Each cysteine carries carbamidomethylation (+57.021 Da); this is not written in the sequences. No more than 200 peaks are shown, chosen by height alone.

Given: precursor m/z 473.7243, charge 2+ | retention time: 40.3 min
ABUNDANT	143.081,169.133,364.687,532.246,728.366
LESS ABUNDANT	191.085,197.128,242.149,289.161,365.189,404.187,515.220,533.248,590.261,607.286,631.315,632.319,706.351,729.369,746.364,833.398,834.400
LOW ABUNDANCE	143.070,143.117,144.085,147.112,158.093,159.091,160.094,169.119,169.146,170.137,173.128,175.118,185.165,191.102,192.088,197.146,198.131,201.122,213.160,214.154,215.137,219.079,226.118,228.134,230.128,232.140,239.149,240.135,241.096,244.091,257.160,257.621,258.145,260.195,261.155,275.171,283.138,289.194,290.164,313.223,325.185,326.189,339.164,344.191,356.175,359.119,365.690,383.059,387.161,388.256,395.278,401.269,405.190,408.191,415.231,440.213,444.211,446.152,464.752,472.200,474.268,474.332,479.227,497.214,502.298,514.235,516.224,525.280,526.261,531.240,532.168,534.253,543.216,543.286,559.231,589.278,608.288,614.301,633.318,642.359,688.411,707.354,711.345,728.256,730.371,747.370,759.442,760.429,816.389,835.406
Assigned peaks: 158.093 y1-NH3 | 169.133 int(PV-CO) | 170.137 int(PV-CO) M+1 | 175.118 y1 | 191.085 a2 | 192.088 a2 M+1 | 197.128 int(PV) | 198.131 int(PV) M+1 | 219.079 b2 | 228.134 int(VQ) | 232.140 y2 | 244.091 int(QD) | 257.621 y5-H2O^2+ | 289.161 y3 | 290.164 y3 M+1 | 325.185 int(PVQ) | 326.189 int(PVQ) M+1 | 356.175 y7-NH3^2+ | 364.687 y7^2+ | 365.189 y7^2+ M+1 | 365.690 y7^2+ M+2 | 387.161 y4-NH3 | 404.187 y4 | 405.190 y4 M+1 | 440.213 int(PVQD) | 514.235 y5-H2O | 515.220 y5-NH3 | 516.224 y5-NH3 M+1 | 532.246 y5 | 533.248 y5 M+1 | 534.253 y5 M+2 | 631.315 y6 | 632.319 y6 M+1 | 633.318 y6 M+2 | 711.345 y7-NH3 | 728.366 y7 | 729.369 y7 M+1 | 730.371 y7 M+2
Assignment: SMPVQDGGR [firm, 99%]
PTMs: none
Chemical formula: C37H63N13O14S
Precursor error: +0.2 ppm
Matched intensity: 67%
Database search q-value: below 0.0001
Further peaks fit a co-eluting peptide: AGLVQAM[+15.9949]NK [z=2] - 147.112 y1 | 242.149 b3 | 261.155 y2 | 408.191 y3 | 479.227 y4 | 607.286 y5 | 706.351 y6

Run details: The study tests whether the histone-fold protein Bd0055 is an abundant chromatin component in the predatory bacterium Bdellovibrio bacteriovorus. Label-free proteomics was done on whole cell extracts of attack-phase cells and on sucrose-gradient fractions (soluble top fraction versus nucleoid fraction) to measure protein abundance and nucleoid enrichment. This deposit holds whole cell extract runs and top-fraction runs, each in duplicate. Conditions of this sample: organism: Bdellovibrio bacteriovorus; material: cells; extract: whole cell extract; method: Q Exactive, HCD, 120 min gradient. Protein cleavage by trypsin. How were the ions fragmented? By HCD.